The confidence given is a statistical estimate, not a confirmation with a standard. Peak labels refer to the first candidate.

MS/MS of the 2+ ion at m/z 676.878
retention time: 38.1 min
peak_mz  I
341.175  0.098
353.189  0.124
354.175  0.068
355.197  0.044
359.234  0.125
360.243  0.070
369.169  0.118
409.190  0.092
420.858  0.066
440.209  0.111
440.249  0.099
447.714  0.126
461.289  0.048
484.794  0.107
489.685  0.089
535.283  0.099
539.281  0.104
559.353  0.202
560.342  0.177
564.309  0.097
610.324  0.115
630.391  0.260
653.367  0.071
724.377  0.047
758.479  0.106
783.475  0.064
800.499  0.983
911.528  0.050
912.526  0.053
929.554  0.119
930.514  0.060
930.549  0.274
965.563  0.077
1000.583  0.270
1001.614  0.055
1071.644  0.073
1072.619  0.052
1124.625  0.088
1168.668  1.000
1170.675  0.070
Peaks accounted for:
- 359.234: y3 +ALR
- 559.353: y5 +VT
- 630.391: y6 +A
- 800.499: y8 +GL
- 929.554: y9 +E
- 1000.583: y10 +A
- 1168.668: y12 +PA
- 353.189: b4
- 783.475: y8-NH3
- 911.528: y9-H2O
- 912.526: y9-NH3
- 539.281: internal PAAEGL
Top candidate: [+42.0106]-AAPAAEGLAVTALR
How sure: 0.99
Other contenders: nothing close
Mods: acetylation on the N-terminus
Formula: C59H101N17O19
Bonds covered: 7 of 13
Neutral mass: 1351.741 Da

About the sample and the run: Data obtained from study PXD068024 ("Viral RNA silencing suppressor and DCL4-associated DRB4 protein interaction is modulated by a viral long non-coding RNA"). This one is from Nicotiana benthamiana. Recorded for this sample: material: leaf; treatment: TurboID-EYFP-p14 (bait); extract: streptavidin enrichment of biotinylated proteins; dose: 200 µM biotin; time: 40 h post-infiltration plus 6 h biotin; method: timsTOF Pro 2, DDA. Digestion enzyme: trypsin.